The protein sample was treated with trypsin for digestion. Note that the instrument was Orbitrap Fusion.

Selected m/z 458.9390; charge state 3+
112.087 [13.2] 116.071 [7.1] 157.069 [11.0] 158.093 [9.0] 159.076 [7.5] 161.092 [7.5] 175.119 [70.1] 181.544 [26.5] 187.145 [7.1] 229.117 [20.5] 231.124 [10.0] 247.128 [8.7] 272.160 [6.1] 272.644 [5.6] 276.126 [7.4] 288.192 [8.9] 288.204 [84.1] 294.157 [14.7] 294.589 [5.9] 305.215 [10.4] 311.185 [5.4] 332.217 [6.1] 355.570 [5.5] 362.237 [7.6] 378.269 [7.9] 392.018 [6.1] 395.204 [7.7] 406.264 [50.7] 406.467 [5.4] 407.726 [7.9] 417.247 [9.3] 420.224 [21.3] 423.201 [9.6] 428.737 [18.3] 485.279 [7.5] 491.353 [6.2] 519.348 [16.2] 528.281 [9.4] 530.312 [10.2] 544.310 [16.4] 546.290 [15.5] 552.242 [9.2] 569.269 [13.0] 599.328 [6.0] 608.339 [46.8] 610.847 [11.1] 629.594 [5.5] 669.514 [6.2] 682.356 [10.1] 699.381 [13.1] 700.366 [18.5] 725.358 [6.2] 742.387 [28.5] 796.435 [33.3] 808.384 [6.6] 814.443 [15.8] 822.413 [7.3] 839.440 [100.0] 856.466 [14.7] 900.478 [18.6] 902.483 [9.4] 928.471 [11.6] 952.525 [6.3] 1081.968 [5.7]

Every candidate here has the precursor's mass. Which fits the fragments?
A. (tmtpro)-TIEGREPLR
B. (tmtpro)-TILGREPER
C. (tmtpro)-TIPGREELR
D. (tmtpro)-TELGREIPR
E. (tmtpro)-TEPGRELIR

It's C: (tmtpro)-TIPGREELR.

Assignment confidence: confident
Fragment ions: imm R-NH3 = 112.087; y1-NH3+ = 158.093; y1+ = 175.119; y2+ = 288.204; whole tag = 305.215; int(PGR) = 311.185; a1+ = 378.269; b1+ = 406.264; y3+ = 417.247; y7-NH3++ = 420.224; y7++ = 428.737; y8++ = 485.279; a2+ = 491.353; b2+ = 519.348; y4-H2O+ = 528.281; b7++ = 544.310; y4+ = 546.290; int(PGREE) = 569.269; int(PGREEL) = 682.356; y6-NH3+ = 742.387; y7-NH3+ = 839.440; y7+ = 856.466; y8-NH3+ = 952.525